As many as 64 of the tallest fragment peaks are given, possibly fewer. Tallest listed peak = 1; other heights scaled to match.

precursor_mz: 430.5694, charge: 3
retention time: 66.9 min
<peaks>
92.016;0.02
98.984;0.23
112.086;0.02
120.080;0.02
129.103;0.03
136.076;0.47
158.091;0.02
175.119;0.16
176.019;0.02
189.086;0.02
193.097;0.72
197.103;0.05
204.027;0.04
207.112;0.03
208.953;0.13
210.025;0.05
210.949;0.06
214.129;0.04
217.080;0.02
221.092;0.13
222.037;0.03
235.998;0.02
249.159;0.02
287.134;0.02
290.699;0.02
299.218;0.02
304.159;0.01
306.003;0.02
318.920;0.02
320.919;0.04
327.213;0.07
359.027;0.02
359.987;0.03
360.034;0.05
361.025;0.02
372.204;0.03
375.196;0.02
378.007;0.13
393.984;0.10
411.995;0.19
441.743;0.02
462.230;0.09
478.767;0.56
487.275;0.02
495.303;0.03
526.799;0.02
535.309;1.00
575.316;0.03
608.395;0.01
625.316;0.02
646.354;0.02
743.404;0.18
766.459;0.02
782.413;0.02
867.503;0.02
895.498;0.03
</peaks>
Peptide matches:
- GYLGRPALSAER [confident, 98%]
Mods: none; Formula: C56H92N18O17; Calculated monoisotopic mass: 1288.6888 Da; Error: -1.9 ppm; Share of listed intensity explained: 69%; Protein: PvdL (pvdL, Q9I157); Neutral mass: 1288.686 Da
Fragment assignments: 535.309: y(10)++, 193.097: a(2), 478.767: y(9)++, 136.076: imm(Y), 743.404: y(7), 175.119: y(1), 221.092: b(2), 462.230: y(4), 327.213: internal LGR, 214.129: internal GR, 372.204: y(7)++, 575.316: y(5), 112.086: imm(R-NH3), 526.799: y(10)-NH3++, 441.743: y(8)-NH3++, 158.091: y(1)-NH3, 375.196: y(3), 287.134: y(2)-NH3, 646.354: y(6), 304.159: y(2)

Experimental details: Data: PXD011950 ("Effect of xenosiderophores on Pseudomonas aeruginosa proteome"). The sample derives from Pseudomonas aeruginosa PAO1. Experimental condition: strain: PAO1; material: cell lysate; medium: iron-starvation medium. For digestion, trypsin was used. Instrument used: Q Exactive.